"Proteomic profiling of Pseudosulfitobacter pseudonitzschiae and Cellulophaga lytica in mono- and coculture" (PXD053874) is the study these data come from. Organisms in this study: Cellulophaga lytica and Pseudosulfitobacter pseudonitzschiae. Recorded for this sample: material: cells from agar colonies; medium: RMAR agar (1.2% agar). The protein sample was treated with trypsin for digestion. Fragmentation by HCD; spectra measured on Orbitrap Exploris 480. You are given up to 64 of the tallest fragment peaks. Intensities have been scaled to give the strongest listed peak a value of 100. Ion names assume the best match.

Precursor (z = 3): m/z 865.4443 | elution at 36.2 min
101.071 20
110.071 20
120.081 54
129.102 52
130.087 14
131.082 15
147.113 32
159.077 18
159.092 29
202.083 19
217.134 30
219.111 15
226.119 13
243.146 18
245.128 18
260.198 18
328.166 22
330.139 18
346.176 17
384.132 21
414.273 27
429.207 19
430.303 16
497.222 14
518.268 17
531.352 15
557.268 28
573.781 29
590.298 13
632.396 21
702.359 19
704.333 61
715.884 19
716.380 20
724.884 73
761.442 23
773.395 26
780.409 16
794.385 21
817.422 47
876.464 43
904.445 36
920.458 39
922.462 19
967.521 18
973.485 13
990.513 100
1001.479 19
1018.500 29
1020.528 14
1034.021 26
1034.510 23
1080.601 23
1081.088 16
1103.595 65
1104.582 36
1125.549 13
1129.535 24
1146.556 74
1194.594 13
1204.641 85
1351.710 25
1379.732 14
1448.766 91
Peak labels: 147.113 -> y1; 260.198 -> y2; 430.303 -> y4; 531.352 -> y5; 632.396 -> y6; 761.442 -> y7; 876.464 -> y8; 990.513 -> y9; 1103.595 -> y10; 1204.641 -> y11; 1351.710 -> y12; 1448.766 -> y13; 724.884 -> y13²⁺; 243.146 -> b2; 429.207 -> b4; 557.268 -> b6; 704.333 -> b7; 817.422 -> b8; 904.445 -> b9; 1018.500 -> b10; 1146.556 -> b11; 573.781 -> b11²⁺; 129.102 -> y1-H2O; 130.087 -> y1-NH3; 973.485 -> y9-NH3; 715.884 -> y13-H2O²⁺; 716.380 -> y13-NH3²⁺; 780.409 -> y14-NH3²⁺; 226.119 -> b2-NH3; 1001.479 -> b10-NH3; 1129.535 -> b11-NH3; 794.385 -> b15-NH3²⁺; 131.082 -> int TG-CO; 159.077 -> int TG; 202.083 -> int SN; 217.134 -> int PF-CO; 219.111 -> int AF; 245.128 -> int PF; 328.166 -> int PFT-H2O; 330.139 -> int SNQ; 346.176 -> int PFT; 101.071 -> imm. Q; 120.081 -> imm. F
Matches:
#1 NKGEGAFLSNQPFTLNDETTGLLK [99%]
Molecular formula: C114H180N30O39
Matched intensity: 76%
Bonds covered: 19 of 23
Protein match: 37kDa nucleoid-associated protein (Celly_0091, F0RFW6)
Protein positions: 21-44
Taxon: Cellulophaga lytica
Observed mass: 2593.311 Da
Residues whose order the peaks leave open: N1-K2, G3-E4, G5-A6, G21-L22